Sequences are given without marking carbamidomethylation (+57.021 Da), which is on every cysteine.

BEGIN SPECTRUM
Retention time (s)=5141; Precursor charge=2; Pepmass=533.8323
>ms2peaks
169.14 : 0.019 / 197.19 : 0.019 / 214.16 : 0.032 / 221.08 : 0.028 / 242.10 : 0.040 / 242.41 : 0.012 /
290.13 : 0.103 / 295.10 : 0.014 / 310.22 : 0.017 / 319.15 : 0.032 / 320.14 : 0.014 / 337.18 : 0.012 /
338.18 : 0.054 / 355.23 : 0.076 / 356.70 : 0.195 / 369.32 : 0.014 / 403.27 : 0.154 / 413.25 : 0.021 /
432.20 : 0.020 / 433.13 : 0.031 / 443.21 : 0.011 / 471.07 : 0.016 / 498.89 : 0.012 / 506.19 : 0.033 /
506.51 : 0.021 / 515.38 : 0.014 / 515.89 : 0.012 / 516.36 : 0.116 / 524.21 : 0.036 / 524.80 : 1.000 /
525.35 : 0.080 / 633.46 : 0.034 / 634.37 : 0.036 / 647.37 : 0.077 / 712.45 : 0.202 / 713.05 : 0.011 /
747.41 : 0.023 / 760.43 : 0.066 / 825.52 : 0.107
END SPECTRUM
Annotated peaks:
y2	290.13
y3	403.27
y4	516.36
y6	712.45
y6²⁺	356.70
y7	825.52
y7²⁺	413.25
b2	242.10
b3	355.23
b3-NH3	338.18
b6-NH3	647.37
b7-NH3	760.43
a2	214.16
p-H2O²⁺	524.80
Candidates:
1. QILPVIIDR (confidence 0.99)
Formula: C49H87N13O13
Monoisotopic mass: 1065.6546 Da
Intensity explained: 80%
Taxon: Prymnesium parvum
Neutral mass: 1065.650 Da

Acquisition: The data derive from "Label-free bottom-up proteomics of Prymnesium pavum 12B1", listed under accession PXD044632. This one is from Prymnesium parvum. Sample details: strain: 12B1; material: lyophilized cell pellet; extract: tryptic peptides (urea/SDS lysate). Proteolytic enzyme: trypsin. Instrument: Orbitrap Fusion; fragmentation: CID. Expect fragment mass errors of up to 0.5 m/z.